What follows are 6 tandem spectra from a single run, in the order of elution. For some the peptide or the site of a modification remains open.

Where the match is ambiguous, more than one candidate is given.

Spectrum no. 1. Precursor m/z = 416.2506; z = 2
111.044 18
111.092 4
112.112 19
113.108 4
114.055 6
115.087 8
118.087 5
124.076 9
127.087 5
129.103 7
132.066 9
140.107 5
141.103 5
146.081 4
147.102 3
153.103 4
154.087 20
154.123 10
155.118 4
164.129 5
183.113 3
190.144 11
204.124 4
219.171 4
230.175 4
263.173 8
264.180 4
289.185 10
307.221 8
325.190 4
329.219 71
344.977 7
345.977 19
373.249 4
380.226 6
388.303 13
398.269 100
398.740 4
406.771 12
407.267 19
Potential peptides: unassigned
Neutral mass: 830.487 Da

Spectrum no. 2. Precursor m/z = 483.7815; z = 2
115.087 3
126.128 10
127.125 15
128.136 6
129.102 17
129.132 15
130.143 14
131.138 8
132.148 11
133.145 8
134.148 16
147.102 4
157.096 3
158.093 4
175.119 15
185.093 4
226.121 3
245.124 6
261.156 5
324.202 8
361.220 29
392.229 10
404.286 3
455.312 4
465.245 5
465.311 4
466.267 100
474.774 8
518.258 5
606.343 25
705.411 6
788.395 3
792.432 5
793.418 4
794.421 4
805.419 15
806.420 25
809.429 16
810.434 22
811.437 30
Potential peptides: no confident match
Neutral mass: 965.548 Da

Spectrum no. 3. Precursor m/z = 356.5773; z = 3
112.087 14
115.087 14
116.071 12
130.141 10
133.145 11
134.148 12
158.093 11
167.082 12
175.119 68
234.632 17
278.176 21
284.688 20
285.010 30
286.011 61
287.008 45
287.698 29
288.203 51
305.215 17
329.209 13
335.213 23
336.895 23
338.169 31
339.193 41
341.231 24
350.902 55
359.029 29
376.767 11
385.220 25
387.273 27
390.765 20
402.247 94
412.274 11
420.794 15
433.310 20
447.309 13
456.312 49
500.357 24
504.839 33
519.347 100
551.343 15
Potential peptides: {"RALARLVLR": 0.99}
Mass error: +1.3 ppm; From protein: GPI-anchor transamidase component GPAA1 (GPAA1, O43292); Residues: 11-19; Neutral mass: 1066.710 Da
Marked peaks: 175.119 [y1], 288.203 [y2], 387.273 [y3], 500.357 [y4], 420.794 [y7(2+)], 456.312 [y8(2+)], 341.231 [b3], 284.688 [b5(2+)], 390.765 [b7(2+)], 447.309 [b8(2+)], 158.093 [y1-17], 551.343 [b5-17], 350.902 [precursor-17(3+)], 112.087 [immonium R-17]

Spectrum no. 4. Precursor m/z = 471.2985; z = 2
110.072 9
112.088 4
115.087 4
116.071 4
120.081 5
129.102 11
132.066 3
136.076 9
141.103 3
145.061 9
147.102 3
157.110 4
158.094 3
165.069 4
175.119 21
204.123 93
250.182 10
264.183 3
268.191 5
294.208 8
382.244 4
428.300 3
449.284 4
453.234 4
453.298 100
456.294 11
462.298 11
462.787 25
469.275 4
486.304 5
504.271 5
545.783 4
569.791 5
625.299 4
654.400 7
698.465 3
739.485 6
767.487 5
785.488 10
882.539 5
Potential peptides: {"RSLVPTLR": 0.95}
Mass error: +0.7 ppm; From protein: Sialate:O-sulfotransferase 1 (WSCD1, Q658N2); Residues: 495-502; Neutral mass: 940.582 Da
Marked peaks: 175.119 [y1], 486.304 [y4], 698.465 [y6], 785.488 [y7], 456.294 [b4], 654.400 [b6], 767.487 [b7], 157.110 [y1-18], 158.094 [y1-17], 469.275 [y4-17], 428.300 [a4], 739.485 [a7], 462.298 [precursor-18(2+)], 462.787 [precursor-17(2+)], 112.088 [immonium R-17]

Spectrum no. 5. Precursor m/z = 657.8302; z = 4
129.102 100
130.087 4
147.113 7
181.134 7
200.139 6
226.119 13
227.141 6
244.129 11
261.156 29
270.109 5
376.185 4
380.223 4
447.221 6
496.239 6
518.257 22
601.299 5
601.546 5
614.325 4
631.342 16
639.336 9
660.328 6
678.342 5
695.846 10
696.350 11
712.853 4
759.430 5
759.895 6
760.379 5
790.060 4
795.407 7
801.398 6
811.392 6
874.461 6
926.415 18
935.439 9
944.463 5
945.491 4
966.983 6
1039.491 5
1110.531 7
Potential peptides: unassigned
Neutral mass: 2627.292 Da

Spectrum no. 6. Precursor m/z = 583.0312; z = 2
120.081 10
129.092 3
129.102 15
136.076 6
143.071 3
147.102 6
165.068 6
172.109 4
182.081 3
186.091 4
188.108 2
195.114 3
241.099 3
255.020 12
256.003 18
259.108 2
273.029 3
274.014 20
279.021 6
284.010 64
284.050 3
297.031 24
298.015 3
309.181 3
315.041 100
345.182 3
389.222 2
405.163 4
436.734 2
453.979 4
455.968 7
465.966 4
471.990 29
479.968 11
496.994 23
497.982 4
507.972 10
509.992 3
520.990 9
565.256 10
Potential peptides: not identified
Neutral mass: 1164.048 Da

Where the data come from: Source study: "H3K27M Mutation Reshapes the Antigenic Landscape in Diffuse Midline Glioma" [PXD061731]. The sample is from Homo sapiens. Cell pellets lysed in CHAPS buffer; HLA-I complexes immunoprecipitated with W6/32 on magnetic protein A beads; acid elution, C18 cleanup, stepwise acetonitrile fractions pooled into three pools; nanoLC C18 90-min gradient, Orbitrap Exploris 480 DDA, HCD. Which protease was used? None; the peptides were measured undigested. Tandem mass spectra were obtained on Orbitrap Exploris 480 by means of HCD fragmentation.